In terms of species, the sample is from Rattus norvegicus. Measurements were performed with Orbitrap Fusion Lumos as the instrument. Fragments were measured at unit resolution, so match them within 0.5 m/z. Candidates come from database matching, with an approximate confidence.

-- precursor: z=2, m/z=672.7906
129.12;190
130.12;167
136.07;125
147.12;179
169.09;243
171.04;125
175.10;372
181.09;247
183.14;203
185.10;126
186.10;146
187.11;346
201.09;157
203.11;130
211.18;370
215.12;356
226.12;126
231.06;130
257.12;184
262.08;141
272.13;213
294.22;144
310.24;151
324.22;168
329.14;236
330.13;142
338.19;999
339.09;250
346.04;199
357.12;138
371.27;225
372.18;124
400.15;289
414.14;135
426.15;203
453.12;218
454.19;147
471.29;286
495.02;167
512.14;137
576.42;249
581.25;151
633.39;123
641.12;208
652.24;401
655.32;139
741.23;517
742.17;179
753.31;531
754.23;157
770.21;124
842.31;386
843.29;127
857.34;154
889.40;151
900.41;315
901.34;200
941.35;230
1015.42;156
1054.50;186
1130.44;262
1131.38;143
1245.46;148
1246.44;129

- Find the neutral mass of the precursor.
  1343.567 Da, which is the difference m/z − 1.00728 multiplied by 2.

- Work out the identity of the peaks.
  y1 +R (175.10), y2 +P (272.13), y3 +G (329.14), y9 (1015.42), y10 +D (1130.44), y11 +D (1245.46), b2 +VD (215.12), b3 +D (330.13), y4-18 (426.15), b7-18 (770.21), a2 (187.11), y10 isotope (1131.38), y11 isotope (1246.44)

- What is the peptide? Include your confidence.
  VDDPS(+79.97)PPLDGPR
How sure: 0.98
Other contenders: none in contention

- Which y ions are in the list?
  y1, y2, y3, y9, y10 and y11.

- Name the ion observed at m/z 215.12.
  It is b2 at m/z 215.12: the first 2 residues (VD), charge 1+.

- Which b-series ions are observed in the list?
  b2 and b3.